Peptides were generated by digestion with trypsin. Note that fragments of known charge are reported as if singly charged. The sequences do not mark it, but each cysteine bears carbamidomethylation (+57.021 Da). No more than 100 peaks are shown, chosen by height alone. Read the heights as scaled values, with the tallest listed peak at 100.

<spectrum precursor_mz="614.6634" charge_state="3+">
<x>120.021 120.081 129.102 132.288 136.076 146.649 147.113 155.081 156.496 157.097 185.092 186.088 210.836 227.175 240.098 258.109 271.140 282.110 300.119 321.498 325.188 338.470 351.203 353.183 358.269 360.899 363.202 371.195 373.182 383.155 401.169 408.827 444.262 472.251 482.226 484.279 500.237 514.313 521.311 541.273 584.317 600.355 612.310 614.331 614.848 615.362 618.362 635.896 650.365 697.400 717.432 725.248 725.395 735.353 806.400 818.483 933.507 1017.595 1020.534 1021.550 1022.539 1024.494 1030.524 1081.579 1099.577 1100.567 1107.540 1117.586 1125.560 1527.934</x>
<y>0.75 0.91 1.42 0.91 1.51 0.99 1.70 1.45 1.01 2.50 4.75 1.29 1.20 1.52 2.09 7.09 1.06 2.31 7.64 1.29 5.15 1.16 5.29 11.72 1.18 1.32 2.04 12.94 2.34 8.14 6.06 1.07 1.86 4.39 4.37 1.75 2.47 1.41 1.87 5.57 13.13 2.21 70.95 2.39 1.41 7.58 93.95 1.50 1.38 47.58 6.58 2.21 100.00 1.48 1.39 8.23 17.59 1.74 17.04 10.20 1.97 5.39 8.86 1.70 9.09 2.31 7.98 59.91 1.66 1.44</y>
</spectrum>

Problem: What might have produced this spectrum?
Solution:
- SREPAALPSDTVPGLGFK	very high

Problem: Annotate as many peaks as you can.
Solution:
immonium F	120.081
y1-H2O	129.102
y1	147.113
int. PG	155.081
int. PS-CO	157.097
int. PS	185.092
b5++	271.140
int. PSD-H2O	282.110
int. PSD	300.119
int. PGLG	325.188
y3	351.203
b7++	363.202
b3	373.182
int. PSDT	401.169
int. PSDTV	500.237
y5	521.311
b5	541.273
a6	584.317
b6	612.310
y6	618.362
a7	697.400
y7	717.432
b7	725.395
y8	818.483
y9	933.507
y10	1020.534
b10	1024.494
y11-H2O	1099.577
y11-NH3	1100.567
b11-H2O	1107.540
y11	1117.586
b11	1125.560

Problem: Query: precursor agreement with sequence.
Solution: Calculated m/z: 614.6634; error: 0.0 ppm.